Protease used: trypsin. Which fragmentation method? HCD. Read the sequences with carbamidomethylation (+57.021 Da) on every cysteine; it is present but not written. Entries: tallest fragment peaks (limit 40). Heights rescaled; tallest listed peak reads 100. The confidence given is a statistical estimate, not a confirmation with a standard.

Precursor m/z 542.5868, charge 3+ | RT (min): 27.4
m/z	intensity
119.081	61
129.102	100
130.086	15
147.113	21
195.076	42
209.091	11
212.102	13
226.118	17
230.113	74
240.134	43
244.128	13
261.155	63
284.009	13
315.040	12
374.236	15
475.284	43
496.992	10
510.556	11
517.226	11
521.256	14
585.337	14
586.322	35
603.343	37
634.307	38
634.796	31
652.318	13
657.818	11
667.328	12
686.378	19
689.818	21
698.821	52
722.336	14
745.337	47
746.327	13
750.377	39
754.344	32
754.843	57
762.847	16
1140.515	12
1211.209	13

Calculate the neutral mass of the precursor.
1624.739 Da. Working: subtract the proton mass 1.00728 from the m/z, then multiply by 3.

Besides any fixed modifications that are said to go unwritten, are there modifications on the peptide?
Yes. Present: oxidation on M8.

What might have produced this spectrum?
TQEKEEMM[+15.9949]QTLNK - near certain, 98%

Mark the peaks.
129.102: y1-18, 130.086: y1-17, 147.113: y1, 212.102: b2-18, 230.113: b2, 244.128: b4^2, 261.155: y2, 374.236: y3, 475.284: y4, 521.256: precursor-64^3, 585.337: y5-18, 586.322: y5-17, 603.343: y5, 634.307: y10^2, 686.378: y6-64, 689.818: y11-18^2, 698.821: y11^2, 745.337: b6, 750.377: y6, 754.344: y12-17^2, 754.843: y12-17^2+i, 762.847: y12^2

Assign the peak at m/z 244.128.
It is b4^2 at m/z 244.128: the first 4 residues (TQEK), charge 2+.

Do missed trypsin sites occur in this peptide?
Yes; the enzyme missed 1, after K4.

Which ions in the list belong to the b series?
b2, b4 and b6.

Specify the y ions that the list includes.
y1, y2, y3, y4, y5, y6, y10, y11 and y12.